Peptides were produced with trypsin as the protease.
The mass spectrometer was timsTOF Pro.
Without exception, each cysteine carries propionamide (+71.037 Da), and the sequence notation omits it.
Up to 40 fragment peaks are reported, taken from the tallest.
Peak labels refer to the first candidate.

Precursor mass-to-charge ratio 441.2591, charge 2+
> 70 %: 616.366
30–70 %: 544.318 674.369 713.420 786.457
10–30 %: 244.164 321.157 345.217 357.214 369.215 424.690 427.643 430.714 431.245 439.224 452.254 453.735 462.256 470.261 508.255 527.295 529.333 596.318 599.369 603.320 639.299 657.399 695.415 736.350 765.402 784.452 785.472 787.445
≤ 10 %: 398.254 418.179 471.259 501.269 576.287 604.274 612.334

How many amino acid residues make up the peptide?
Peptide length = 9 residues.

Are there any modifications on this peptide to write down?
No, nothing to report.

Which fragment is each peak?
244.164: y2+ | 345.217: y3+ | 529.333: y5+ | 616.366: y6+ | 713.420: y7+ | 357.214: y7++ | 784.452: y8+ | 695.415: y7-H2O+ | 369.215: int PSAL | 470.261: int PSALT

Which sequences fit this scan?
#1 PAPSALTPK (99%)

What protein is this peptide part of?
Plasma membrane calcium-transporting ATPase 3 (ATP2B3, Q16720), residues 499 to 507.

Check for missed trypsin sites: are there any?
Count: 0.

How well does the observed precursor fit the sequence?
The error is +2.1 ppm, given a calculated m/z of 441.2582.